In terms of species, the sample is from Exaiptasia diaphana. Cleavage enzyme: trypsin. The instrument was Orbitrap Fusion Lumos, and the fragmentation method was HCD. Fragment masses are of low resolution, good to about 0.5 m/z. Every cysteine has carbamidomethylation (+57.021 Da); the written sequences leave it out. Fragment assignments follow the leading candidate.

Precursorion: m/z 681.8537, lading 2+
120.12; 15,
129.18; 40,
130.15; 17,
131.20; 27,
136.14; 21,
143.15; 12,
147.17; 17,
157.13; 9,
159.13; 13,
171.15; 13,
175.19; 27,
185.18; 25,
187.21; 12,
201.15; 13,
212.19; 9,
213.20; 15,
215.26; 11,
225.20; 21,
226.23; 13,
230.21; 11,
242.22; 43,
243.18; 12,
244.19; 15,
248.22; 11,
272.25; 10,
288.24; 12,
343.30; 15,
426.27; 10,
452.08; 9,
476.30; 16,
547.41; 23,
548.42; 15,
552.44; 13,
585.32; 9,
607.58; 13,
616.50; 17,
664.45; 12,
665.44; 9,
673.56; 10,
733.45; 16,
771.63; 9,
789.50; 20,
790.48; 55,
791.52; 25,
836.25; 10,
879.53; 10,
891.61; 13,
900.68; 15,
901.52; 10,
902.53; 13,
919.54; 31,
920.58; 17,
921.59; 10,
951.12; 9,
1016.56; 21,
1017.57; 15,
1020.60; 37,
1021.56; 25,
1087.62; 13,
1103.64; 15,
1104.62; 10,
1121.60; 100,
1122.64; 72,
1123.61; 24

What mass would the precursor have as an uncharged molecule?
Using (m/z − 1.00728) × 2, the mass is 1361.693 Da.

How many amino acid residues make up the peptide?
12 residues in total.

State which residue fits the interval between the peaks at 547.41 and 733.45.
A residue mass of 186.08, that of tryptophan (W), matches the observed gap of 186.04.

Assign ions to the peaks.
175.19: y1
288.24: y2
476.30: y4
547.41: y5
733.45: y6
790.48: y7
919.54: y8
1020.60: y9
1121.60: y10
242.22: b2
343.30: b3
157.13: y1-H2O
902.53: y8-NH3
1103.64: y10-H2O
225.20: b2-NH3
426.27: b4-H2O
159.13: imm(W)
791.52: y7 13C
920.58: y8 13C
1021.56: y9 13C
1122.64: y10 13C

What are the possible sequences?
  IQTTEGWASTLR (confident, 99%)

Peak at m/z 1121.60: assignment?
That peak, m/z 1121.60, is y10: the last 10 residues (TTEGWASTLR), charge 1+.

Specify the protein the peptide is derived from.
Phosphate carrier protein, mitochondrial-like (A0A913XGT0), residues 175 to 186.